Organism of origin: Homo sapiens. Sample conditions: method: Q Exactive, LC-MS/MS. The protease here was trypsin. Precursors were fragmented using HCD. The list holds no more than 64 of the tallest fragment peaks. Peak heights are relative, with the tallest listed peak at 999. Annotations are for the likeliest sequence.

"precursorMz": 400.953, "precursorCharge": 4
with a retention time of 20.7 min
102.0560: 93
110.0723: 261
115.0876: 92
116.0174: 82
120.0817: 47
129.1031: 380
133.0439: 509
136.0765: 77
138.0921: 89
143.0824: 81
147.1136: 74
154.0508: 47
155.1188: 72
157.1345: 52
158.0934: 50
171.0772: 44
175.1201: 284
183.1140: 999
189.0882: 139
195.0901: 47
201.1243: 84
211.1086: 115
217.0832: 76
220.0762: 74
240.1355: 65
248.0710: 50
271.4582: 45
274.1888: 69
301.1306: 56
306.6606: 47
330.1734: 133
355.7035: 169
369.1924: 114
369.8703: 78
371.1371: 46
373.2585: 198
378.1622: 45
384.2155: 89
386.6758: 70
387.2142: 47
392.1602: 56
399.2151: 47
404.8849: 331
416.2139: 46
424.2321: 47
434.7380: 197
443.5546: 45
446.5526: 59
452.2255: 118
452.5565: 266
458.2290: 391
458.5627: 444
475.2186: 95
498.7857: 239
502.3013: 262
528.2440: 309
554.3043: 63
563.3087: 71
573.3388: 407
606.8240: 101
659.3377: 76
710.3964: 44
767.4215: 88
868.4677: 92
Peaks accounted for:
m/z 175.1201: y(1)
m/z 274.1888: y(2)
m/z 373.2585: y(3)
m/z 502.3013: y(4)
m/z 573.3388: y(5)
m/z 710.3964: y(6)
m/z 355.7035: y(6)++
m/z 767.4215: y(7)
m/z 384.2155: y(7)++
m/z 868.4677: y(8)
m/z 434.7380: y(8)++
m/z 498.7857: y(9)++
m/z 563.3087: y(10)++
m/z 606.8240: y(11)++
m/z 404.8849: y(11)+++
m/z 458.2290: y(12)+++
m/z 158.0934: y(1)-NH3
m/z 554.3043: y(10)-H2O++
m/z 211.1086: b(2)-H2O
m/z 371.1371: b(3)-H2O
m/z 102.0560: a(1)
m/z 201.1243: a(2)
m/z 189.0882: internal-SE-CO
m/z 195.0901: internal-GH
m/z 217.0832: internal-SE
m/z 220.0762: internal-C(cam)S-CO
m/z 248.0710: internal-C(cam)S
m/z 416.2139: internal-EKTG
m/z 424.2321: internal-KTGH
m/z 110.0723: imm(H)
m/z 133.0439: imm(C(cam))
m/z 458.5627: y(12)+++ isotope
Proposed sequence: EVC(cam)SEKTGHAEVVR
Estimated probability: 99%
Modified residues: carbamidomethylation on C3; Formula: C65H109N21O24S; Calculated monoisotopic mass: 1599.7675 Da; Intensity explained: 57%; Backbone bonds with an ion: 12 of 13; Organism: Homo sapiens; Stretches of unproven order: E1-V2